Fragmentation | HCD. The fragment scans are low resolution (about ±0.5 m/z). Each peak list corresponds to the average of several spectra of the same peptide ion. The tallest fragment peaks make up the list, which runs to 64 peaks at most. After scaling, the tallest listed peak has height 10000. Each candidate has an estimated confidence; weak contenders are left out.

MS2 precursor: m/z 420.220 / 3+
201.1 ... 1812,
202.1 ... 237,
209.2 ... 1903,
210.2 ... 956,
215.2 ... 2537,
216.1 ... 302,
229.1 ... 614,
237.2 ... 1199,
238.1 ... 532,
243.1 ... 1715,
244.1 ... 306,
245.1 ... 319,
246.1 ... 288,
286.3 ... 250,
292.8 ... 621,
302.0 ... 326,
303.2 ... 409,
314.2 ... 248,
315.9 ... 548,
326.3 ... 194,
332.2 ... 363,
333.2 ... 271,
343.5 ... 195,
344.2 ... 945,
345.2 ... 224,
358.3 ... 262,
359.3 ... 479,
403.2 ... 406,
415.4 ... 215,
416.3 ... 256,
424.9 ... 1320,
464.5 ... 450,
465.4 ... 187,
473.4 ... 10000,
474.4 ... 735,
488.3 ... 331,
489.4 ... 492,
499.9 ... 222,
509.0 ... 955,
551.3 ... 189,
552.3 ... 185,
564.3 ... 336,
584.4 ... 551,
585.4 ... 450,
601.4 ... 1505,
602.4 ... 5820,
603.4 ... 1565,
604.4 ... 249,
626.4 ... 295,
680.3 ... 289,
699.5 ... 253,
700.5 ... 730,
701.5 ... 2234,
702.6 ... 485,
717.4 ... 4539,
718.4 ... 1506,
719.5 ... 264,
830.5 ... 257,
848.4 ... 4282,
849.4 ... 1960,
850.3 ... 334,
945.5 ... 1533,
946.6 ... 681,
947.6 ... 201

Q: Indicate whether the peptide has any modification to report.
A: No modifications to list.

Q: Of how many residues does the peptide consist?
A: Residues: 11.

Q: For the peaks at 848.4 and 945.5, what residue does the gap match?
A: The spacing comes out at 97.1. That corresponds to proline (P), residue mass 97.1.

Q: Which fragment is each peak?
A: {"y2 +KR": 303.2, "y3 +L": 416.3, "y4^2 +G": 237.2, "y5 +E": 602.4, "y6 +D": 717.4, "y6^2": 359.3, "y7 +M": 848.4, "y7^2": 424.9, "y8 +P": 945.5, "y9^2 +A": 509.0, "b2 +IE": 243.1, "b3 +A": 314.2, "y5-18": 584.4, "y6-18": 699.5, "y7-18": 830.5, "a2": 215.2, "y4 or y8^2": 473.4, "y5 M+1": 603.4, "y6 M+1": 718.4, "y7 M+1": 849.4, "y8 M+1": 946.6}

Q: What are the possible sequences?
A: IEAPMDEGLKR, probability 99%

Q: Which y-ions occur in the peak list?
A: y2, y3, y4, y5, y6, y7, y8 and y9.